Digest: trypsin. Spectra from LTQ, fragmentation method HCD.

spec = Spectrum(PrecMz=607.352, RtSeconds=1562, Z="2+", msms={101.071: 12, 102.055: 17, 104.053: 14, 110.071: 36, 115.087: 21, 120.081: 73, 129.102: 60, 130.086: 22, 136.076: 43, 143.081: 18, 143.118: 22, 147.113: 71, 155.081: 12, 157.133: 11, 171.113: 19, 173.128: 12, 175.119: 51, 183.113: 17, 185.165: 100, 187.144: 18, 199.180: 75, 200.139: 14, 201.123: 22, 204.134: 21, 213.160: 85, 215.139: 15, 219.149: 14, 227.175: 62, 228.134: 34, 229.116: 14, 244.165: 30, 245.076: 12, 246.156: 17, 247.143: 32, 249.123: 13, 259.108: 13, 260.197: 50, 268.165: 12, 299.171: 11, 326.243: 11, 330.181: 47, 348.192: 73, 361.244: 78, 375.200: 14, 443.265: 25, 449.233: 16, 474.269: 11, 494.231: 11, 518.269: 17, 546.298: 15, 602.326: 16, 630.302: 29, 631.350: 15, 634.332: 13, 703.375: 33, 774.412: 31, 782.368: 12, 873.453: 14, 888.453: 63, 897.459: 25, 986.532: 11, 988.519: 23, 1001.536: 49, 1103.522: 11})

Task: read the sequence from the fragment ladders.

With m/z 607.352 and charge 2+, the precursor has a neutral mass of 1212.689 Da.

Starting from water plus a proton (19.018), the y series reads from the C-terminus:
y1 175.119: +156.101 = R
y2 246.156: +71.037 = A
y3 375.200: +129.044 = E
y4 474.269: +99.069 = V
y5 602.326: +128.057 = Q
y6 703.375: +101.049 = T
y7 774.412: +71.037 = A
y8 888.453: +114.041 = N
y9 1001.536: +113.083 = L/I
Interval from the last y ion to the full peptide (MH+): 212.16 = a gap that fits L/I + V (order open)

b fragments, read from the N-terminus, starting with one proton (1.007):
b2 213.160: +212.153 = a gap that fits L/I + V (order open)
b3 326.243: +113.083 = L/I

Combined: <gap 212.153>LNATQVEAR. These steps give only the mass of each gap. Read L as L or I.

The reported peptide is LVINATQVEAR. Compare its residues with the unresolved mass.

LV weighs 212.152, for the gap of 212.153.
The whole peptide comes to 1212.683 Da, against 1212.689 measured.

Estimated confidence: almost certain
Fragment assignments: 185.165 a2 | 213.160 b2 | 888.453 y8 | 175.119 y1 | 1001.536 y9 | 703.375 y6 | 774.412 y7 | 246.156 y2 | 102.055 immonium E | 602.326 y5 | 375.200 y3 | 101.071 immonium Q | 474.269 y4 | 299.171 internal INA | 326.243 b3